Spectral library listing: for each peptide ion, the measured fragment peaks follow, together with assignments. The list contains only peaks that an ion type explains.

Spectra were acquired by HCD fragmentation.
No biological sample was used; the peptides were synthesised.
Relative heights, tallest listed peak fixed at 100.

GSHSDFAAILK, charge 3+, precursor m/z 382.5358
(110.07; 67) (H immonium)
(115.09; 5) (int(AA-CO))
(120.08; 100) (F immonium)
(129.10; 54) (y(1)-H2O)
(130.09; 42) (y(1)-NH3)
(143.08; 5) (int(AA))
(147.11; 75) (y(1))
(157.13; 39) (int(AI-CO))
(185.13; 29) (int(AI))
(197.10; 6) (int(SH-CO))
(203.06; 7) (int(SD))
(207.09; 6) (int(SH-H2O))
(225.10; 24) (int(SH))
(242.18; 13) (y(2)-H2O)
(243.17; 4) (y(2)-NH3)
(256.17; 10) (int(AAI))
(260.20; 68) (y(2))
(264.11; 13) (b(3)-H2O)
(282.12; 17) (b(3))
(322.12; 7) (int(HSD-H2O))
(340.12; 21) (int(HSD))
(351.14; 7) (b(4)-H2O)
(373.28; 12) (y(3))
(427.16; 9) (int(SHSD))
(444.32; 21) (y(4))
(466.17; 14) (b(5)-H2O)
(484.18; 27) (b(5))
(515.35; 7) (y(5))
(603.25; 10) (a(6))
(613.23; 4) (b(6)-H2O)
(631.25; 11) (b(6))
How sure: confident